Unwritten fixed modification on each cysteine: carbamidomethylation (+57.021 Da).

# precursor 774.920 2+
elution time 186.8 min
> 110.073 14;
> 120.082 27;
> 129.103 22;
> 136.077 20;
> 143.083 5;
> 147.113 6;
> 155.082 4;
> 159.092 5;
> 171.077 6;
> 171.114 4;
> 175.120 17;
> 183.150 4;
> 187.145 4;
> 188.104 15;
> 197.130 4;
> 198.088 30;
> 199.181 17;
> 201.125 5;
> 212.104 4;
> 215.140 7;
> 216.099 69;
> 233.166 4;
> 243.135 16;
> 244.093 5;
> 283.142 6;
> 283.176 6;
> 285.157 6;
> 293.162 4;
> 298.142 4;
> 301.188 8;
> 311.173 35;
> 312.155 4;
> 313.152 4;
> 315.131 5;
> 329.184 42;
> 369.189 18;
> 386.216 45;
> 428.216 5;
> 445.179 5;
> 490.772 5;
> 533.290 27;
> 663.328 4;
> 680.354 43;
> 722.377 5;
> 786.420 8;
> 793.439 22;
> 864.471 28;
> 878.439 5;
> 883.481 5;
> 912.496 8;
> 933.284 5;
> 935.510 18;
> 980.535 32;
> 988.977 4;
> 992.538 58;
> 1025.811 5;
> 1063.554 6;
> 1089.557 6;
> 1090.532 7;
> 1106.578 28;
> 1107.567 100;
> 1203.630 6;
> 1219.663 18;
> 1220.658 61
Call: NTLLN(deam)GAAIFFPNR, 99%
Chemical formula: C71H109N19O20
Theoretical neutral mass: 1547.8096 Da
Matched intensity: 70%
Backbone bonds with an ion: 11 of 13
Species: Homo sapiens
Neutral mass: 1547.825 Da
Fragment ions: 1107.567 y10, 216.099 b2, 1220.658 y11, 992.538 y9, 386.216 y3, 680.354 y5, 329.184 b3, 311.173 b3-H2O, 198.088 b2-H2O, 864.471 y7, 533.290 y4, 120.082 immonium F, 793.439 y6, 369.189 y3-NH3, 935.510 y8, 175.120 y1, 188.104 a2, 301.188 a3, 215.140 int TL, 1090.532 y10-NH3, 1203.630 y11-NH3, 244.093 int N(deam)GA, 143.083 int AA, 315.131 int N(deam)GAA, 212.104 int PN, 663.328 y5-NH3, 197.130 int TL-H2O, 312.155 b3-NH3, 187.145 int TL-CO

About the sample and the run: Taxon: Homo sapiens. Conditions of this sample: material: colon mucosa biopsy (sigmoid); clinical group: healthy control; method: nanoLC C18, Q Exactive Plus, positive DDA, label-free. Cleavage enzyme: trypsin. Fragmentation | HCD.